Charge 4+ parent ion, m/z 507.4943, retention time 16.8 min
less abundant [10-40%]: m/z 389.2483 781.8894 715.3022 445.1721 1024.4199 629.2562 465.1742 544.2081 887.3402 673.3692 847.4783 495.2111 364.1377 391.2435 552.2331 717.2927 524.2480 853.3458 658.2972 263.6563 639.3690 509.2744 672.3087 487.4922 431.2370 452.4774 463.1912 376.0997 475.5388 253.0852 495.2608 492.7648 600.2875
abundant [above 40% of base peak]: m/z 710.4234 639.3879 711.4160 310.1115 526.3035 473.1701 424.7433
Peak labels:
263.66  y4++
310.11  internal-GDH
389.25  y3
473.17  internal-GDHY
509.27  y4-NH3
526.30  y4
629.26  b6
639.39  y5
710.42  y6
847.48  y7
Plausible peptides: {"GVGDHYALDDHHALHLTR": "90%"}
PTMs: none | Calculated mass: 2025.9769 Da | Error: -14.2 ppm | Bonds covered: 6 of 17 | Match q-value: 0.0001 | Termini: one end was not made by the enzyme

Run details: Recorded for this sample: organism: Macaca fascicularis; material: sperm. The peptides come from proteins digested with trypsin. The experiment used timsTOF Pro as its mass spectrometer.